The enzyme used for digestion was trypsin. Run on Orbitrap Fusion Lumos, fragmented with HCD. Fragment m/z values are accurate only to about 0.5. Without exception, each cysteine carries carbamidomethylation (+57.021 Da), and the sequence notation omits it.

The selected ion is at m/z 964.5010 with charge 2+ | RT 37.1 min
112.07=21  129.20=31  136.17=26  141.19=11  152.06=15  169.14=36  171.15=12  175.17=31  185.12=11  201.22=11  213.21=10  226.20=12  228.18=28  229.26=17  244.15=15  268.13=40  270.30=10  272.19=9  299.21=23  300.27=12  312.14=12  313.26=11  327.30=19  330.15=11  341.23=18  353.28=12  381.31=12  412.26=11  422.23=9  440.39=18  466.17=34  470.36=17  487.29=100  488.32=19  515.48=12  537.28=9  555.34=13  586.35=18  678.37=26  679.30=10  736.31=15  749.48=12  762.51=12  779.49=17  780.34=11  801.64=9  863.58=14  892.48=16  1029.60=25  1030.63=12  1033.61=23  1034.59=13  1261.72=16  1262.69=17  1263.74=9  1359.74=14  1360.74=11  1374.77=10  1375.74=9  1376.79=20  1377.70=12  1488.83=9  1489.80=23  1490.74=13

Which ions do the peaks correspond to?
466.17 (y3+); 175.17 (y1+); 228.18 (b3+); 136.17 (immonium Y); 678.37 (y5+); 1029.60 (y8+); 299.21 (a4+); 327.30 (b4+); 440.39 (b5+); 779.49 (y6+); 892.48 (y7+); 1359.74 (y12+); 171.15 (b2+); 1030.63 (y8+ isotope); 412.26 (a5+); 1360.74 (y12+ isotope); 780.34 (y6+ isotope); 679.30 (y5+ isotope); 801.64 (y14++); 1488.83 (y13+)

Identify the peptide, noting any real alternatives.
GLGVIESSGVHLTPDYQR
Confidence in the match: 99%

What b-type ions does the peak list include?
b2, b3, b4 and b5.